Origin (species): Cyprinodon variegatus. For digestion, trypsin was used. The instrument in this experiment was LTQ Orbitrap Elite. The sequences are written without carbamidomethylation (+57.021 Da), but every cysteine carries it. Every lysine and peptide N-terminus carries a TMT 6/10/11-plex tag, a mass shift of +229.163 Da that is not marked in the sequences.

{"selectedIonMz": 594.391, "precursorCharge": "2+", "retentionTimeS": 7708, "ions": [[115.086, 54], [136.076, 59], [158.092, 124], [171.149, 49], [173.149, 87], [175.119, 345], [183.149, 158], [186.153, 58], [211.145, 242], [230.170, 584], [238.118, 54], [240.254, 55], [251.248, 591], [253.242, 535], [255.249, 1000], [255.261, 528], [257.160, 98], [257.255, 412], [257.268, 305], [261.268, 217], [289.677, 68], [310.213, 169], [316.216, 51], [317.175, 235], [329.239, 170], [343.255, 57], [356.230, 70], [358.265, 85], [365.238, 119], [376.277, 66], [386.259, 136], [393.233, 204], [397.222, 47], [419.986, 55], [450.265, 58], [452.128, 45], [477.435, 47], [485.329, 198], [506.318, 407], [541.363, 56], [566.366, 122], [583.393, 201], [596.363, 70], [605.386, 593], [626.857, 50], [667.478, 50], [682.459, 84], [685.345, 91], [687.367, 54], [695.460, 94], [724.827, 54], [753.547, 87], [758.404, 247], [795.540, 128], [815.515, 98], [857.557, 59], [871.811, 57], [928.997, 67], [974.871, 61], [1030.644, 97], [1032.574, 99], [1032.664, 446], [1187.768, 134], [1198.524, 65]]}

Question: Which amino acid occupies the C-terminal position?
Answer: R = arginine.

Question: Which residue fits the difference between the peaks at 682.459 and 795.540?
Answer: Delta = 113.081; match: leucine or isoleucine (L/I) (residue mass 113.084).

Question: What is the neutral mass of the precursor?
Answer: Using (m/z − 1.00728) × 2, the mass is 1186.767 Da.

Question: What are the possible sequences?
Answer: YLVPIVVR, probability 0.99

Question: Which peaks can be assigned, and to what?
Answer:
imm. Y 136.076
y1-17 158.092
y1 175.119
whole tag 230.170
y2-17 257.160
internal LVP 310.213
y3-17 356.230
a1 365.238
b1 393.233
b2 506.318
y5-17 566.366
y5 583.393
b3 605.386
y6 682.459
y7 795.540
b5 815.515
prec 1187.768